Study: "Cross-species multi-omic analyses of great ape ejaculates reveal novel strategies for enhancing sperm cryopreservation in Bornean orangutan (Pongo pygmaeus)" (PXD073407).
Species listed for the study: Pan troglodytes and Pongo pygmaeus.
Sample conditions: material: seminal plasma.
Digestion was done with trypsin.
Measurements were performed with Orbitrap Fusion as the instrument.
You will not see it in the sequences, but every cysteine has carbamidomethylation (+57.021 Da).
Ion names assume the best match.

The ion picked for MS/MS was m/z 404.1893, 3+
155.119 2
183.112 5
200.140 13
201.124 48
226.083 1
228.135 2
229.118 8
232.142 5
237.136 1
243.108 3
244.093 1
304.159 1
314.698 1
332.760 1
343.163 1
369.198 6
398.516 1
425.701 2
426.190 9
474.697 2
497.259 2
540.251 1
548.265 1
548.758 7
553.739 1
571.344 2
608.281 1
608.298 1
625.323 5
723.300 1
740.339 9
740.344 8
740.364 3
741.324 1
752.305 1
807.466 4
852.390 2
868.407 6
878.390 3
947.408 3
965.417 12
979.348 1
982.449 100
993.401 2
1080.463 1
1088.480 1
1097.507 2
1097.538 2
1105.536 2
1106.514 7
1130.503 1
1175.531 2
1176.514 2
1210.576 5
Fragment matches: 232.142 [y2+], 369.198 [y3+], 497.259 [y4+], 625.323 [y5+], 740.344 [y6+], 868.407 [y7+], 982.449 [y8+], 548.265 [y9++], 229.118 [b2+], 343.163 [b3+], 608.298 [y5-NH3+], 425.701 [y7-H2O++], 426.190 [y7-NH3++], 965.417 [y8-NH3+], 201.124 [a2+], 398.516 [prec-NH3+++], 200.140 [int LN-CO], 228.135 [int LN], 243.108 [int NQ], 244.093 [int QD]
Peptide candidates:
- N[Deamidated]LNQDQQHGR | 0.65
- NLNQDQQHGR as its M+1 isotope | 0.10
- NLN[Deamidated]QDQQHGR | 0.10
Observed mass: 1209.546 Da